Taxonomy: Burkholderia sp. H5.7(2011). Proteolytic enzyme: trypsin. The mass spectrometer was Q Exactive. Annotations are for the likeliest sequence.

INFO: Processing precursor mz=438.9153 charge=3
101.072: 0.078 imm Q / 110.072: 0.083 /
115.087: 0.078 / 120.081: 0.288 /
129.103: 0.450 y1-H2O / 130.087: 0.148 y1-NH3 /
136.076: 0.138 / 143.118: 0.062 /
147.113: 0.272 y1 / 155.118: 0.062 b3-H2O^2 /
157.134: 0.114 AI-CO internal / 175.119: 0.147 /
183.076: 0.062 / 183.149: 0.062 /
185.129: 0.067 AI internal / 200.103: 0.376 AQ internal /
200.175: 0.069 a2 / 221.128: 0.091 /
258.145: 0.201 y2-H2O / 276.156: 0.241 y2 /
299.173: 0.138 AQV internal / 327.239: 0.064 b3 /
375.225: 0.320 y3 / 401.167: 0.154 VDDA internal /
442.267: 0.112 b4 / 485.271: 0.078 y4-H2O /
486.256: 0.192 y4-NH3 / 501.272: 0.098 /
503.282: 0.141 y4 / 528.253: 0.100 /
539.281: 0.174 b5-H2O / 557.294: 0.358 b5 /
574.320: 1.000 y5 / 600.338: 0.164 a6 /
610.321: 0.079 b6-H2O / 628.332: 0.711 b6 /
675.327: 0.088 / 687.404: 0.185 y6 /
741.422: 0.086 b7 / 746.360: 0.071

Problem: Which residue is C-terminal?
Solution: Lysine, written K.

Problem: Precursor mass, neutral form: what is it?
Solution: 1313.724 Da, found by subtracting 1.00728 from the m/z and multiplying the difference by 3.

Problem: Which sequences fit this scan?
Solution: KVVDDAIAQVEK
Confidence: 99%

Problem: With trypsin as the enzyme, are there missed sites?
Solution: The peptide has 1, after K1.

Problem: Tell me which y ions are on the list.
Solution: y1, y2, y3, y4, y5 and y6.

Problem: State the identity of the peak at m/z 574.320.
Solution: Peak at m/z 574.320, assigned y5: the last 5 residues (AQVEK), charge 1+.